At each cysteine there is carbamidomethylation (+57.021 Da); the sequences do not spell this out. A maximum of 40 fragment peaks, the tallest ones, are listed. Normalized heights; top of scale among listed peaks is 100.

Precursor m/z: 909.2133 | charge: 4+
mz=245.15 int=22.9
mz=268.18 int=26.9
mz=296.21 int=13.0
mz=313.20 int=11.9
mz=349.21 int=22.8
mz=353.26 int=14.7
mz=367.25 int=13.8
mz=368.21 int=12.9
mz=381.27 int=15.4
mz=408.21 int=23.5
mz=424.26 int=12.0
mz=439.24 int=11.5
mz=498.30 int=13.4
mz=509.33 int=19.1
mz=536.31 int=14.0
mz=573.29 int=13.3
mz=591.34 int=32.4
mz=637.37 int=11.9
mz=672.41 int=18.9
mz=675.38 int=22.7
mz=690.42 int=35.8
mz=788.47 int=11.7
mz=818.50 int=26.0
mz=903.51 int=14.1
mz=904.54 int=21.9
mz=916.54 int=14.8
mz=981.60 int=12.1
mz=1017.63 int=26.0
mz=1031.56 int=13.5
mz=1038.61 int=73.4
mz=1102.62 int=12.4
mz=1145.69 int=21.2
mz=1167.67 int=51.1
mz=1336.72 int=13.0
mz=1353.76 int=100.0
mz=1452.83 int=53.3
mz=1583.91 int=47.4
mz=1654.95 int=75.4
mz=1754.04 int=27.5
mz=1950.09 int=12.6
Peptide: TKPFYPGLLQYMTSGPVVAMVWEGYKVIESSR [very strong]
Molecular formula: C169H257N39O46S2 | Precursor error: -4.7 ppm | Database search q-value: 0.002 | Source protein: Nucleoside diphosphate kinase (NME4, A0A671W9T0) | Location: 97-128 | Observed mass: 3632.824 Da | Order not fixed by the main ion series: T1-Y5, P6-L8, Y11-G15, P16-V17, I28-E29, S30-R32
Assignments:
| m/z | ion |
|---|---|
| 245.15 | y2-17 |
| 296.21 | y5^2 |
| 349.21 | y3 |
| 509.33 | b9^2 |
| 573.29 | b10^2 or y5-18 |
| 591.34 | y5 |
| 637.37 | b5 |
| 672.41 | y6-18 |
| 690.42 | y6 |
| 818.50 | y7 |
| 904.54 | b8 |
| 981.60 | y8 |
| 1017.63 | b9 |
| 1038.61 | y9 |
| 1145.69 | b10 |
| 1167.67 | y10 |
| 1336.72 | y11-17 |
| 1353.76 | y11 |
| 1452.83 | y12 |
| 1583.91 | y13 |
| 1654.95 | y14 |
| 1754.04 | y15 |
| 1950.09 | y17 |

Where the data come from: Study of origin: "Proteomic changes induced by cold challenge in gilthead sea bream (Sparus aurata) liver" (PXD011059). Biological source: Sparus aurata. Recorded for this sample: material: liver (pool of three fish); time: t2 (end of 4-week cold maintenance at 11 °C); medium: experimental feed formulation; setting: recirculating aquaculture system tanks; extract: urea/thiourea/CHAPS protein extract, filter-aided tryptic digest. Proteins were subjected to digestion with trypsin. Note that the instrument was Q-Tof Ultima. The fragment scans are low resolution (about ±0.5 m/z).